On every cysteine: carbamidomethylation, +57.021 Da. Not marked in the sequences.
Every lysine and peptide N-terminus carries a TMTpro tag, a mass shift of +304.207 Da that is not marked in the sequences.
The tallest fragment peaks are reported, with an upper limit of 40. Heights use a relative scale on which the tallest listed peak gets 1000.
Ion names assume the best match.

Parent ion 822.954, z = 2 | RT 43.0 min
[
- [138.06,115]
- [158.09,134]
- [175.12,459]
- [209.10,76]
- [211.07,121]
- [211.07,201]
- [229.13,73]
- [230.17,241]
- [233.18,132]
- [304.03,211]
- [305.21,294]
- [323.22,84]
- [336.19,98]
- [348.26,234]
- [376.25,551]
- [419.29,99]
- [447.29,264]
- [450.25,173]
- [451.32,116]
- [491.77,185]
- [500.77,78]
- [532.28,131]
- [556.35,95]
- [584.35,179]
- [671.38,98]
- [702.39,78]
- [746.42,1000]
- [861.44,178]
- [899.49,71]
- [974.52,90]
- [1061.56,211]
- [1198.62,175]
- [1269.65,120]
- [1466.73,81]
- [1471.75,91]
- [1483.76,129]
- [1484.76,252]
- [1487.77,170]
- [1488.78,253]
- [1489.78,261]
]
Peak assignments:
m/z 175.12: y1 +R
m/z 532.28: y6
m/z 746.42: y8 +TL
m/z 861.44: y9 +D
m/z 974.52: y10 +I
m/z 1061.56: y11 +S
m/z 1198.62: y12 +H
m/z 1269.65: y13 +A
m/z 376.25: b1 +A
m/z 447.29: b2 +A
m/z 584.35: b3 +H
m/z 671.38: b4 +S
m/z 899.49: b6 +ID
m/z 500.77: b7++ +T
m/z 158.09: y1-NH3
m/z 229.13: y2-NH3
m/z 491.77: b7-H2O++
m/z 348.26: a1
m/z 419.29: a2
m/z 556.35: a3
m/z 209.10: internal AH
m/z 305.21: intact tag
Peptide call: AAHSIDTLGSAAAR
Estimated probability: 99%
Modifications: only the fixed ones
Elemental formula: C63[13C]7H118N20[15N]2O23
Monoisotopic mass: 1643.8916 Da
Intensity explained: 63%
Protein: Acyl-CoA dehydrogenase family member 11 (Acad11, B3DMA2)
Observed mass: 1643.893 Da
Residues the ladder does not order: G9-A13

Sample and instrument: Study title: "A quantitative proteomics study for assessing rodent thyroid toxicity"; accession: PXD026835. Organism(s): Rattus norvegicus. Tissue lysed in RIPA buffer with inhibitors; SP3 digestion with trypsin; TMTpro 16-plex labelling; two fractions; nano-LC (UltiMate 3000, NanoMate ESI) on Q Exactive HF, top-15 data-dependent acquisition. Sample conditions: strain: Wistar (RjHan:WI), male; material: liver; fraction: 2. Proteolysis was carried out with trypsin. Which instrument and fragmentation? Q Exactive HF and HCD.